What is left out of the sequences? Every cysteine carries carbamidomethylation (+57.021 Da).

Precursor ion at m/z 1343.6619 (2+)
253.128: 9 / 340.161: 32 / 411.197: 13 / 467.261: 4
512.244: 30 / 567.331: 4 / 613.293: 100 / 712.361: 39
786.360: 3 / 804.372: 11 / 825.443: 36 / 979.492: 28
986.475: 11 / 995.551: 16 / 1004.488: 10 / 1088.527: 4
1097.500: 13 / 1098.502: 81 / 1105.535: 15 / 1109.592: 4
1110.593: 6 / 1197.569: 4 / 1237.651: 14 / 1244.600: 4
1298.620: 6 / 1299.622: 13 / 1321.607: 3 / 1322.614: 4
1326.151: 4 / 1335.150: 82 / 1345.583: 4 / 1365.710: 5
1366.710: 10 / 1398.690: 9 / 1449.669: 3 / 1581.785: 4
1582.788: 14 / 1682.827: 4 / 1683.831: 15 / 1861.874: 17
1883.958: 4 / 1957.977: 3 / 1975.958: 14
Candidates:
* VTSASATGESLTSEQQNGLLVTTASPH | 99%
Calculated mass: 2685.3093 Da
Error: -0.0 ppm
Explained intensity: 67%
Bonds covered: 14 of 26
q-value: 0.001
Cleavage: one end was not made by the enzyme
What each peak is: 253.128 -> y2; 340.161 -> y3; 411.197 -> y4; 512.244 -> y5; 613.293 -> y6; 712.361 -> y7; 786.360 -> b9-H2O; 804.372 -> b9; 825.443 -> y8; 986.475 -> b11-H2O; 995.551 -> y10; 1004.488 -> b11; 1105.535 -> b12; 1109.592 -> y11; 1110.593 -> y11 13C; 1237.651 -> y12; 1321.607 -> b14; 1322.614 -> b14 13C; 1335.150 -> prec-NH3++; 1365.710 -> y13; 1449.669 -> b15; 1581.785 -> y15; 1682.827 -> y16; 1861.874 -> b19

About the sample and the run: Sample source (organism): Arabidopsis thaliana. Digestion enzyme: trypsin. MS used: maXis.